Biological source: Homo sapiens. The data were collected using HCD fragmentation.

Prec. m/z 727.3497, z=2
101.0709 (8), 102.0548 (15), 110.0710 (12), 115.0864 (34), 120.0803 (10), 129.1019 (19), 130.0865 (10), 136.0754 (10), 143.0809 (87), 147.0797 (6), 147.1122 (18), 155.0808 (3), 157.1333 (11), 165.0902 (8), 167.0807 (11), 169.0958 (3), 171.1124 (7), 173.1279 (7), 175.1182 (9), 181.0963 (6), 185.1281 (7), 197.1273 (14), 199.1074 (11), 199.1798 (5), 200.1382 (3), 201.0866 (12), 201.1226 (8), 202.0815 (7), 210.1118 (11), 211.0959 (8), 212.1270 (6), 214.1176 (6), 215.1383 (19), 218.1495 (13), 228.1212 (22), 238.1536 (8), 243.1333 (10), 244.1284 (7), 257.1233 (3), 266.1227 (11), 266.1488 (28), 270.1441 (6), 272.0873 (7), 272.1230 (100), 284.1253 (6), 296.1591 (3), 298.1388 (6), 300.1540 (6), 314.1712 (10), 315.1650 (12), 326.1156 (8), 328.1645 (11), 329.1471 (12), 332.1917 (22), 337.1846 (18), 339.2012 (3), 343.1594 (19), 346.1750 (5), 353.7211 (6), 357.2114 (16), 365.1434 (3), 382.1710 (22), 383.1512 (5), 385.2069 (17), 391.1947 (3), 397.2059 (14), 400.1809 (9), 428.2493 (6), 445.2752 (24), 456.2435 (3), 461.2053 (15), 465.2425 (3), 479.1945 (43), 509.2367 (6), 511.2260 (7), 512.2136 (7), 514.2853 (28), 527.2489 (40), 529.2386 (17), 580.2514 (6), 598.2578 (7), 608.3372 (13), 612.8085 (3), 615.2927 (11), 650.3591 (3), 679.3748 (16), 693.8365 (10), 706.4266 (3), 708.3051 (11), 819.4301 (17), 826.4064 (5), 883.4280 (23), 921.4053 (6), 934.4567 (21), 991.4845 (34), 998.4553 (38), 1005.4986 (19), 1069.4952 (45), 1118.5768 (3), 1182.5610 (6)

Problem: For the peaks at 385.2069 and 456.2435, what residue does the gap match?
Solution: The spacing comes out at 71.0366. That corresponds to alanine (A), residue mass 71.0371.

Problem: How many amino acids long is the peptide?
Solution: 14 residues in total.

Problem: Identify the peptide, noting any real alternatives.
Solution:
  AAEIADGM(+15.99)AYLNAK	0.99

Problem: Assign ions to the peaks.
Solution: 102.05: immonium E, 115.09: a_2, 129.10: y_1-H2O, 130.09: y_1-NH3, 136.08: immonium Y, 143.08: b_2, 147.11: y_1, 200.14: y_2-H2O, 201.12: y_2-NH3, 218.15: y_2, 244.13: a_3, 272.12: b_3, 296.16: internal AEI-H2O, 300.15: internal IAD, 314.17: internal AEI, 315.17: y_3-NH3, 332.19: y_3, 357.21: a_4, 385.21: b_4, 391.19: internal YLN, 428.25: y_4-NH3, 445.28: y_4, 456.24: b_5, 608.34: y_5, 679.37: y_6, 819.43: y_8-CH4SO, 826.41: y_7, 883.43: y_8, 934.46: y_9-CH4SO, 998.46: y_9, 1005.50: y_10-CH4SO, 1069.50: y_10, 1118.58: y_11-CH4SO

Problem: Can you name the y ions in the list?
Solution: y1, y2, y3, y4, y5, y6, y7, y8, y9 and y10.

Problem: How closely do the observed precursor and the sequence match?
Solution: Theoretical m/z = 727.3532, thus error = -4.8 ppm.

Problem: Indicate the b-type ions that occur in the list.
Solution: b2, b3, b4 and b5.

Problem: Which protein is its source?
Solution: Insulin receptor (INSR, P06213), residues 1140 to 1153.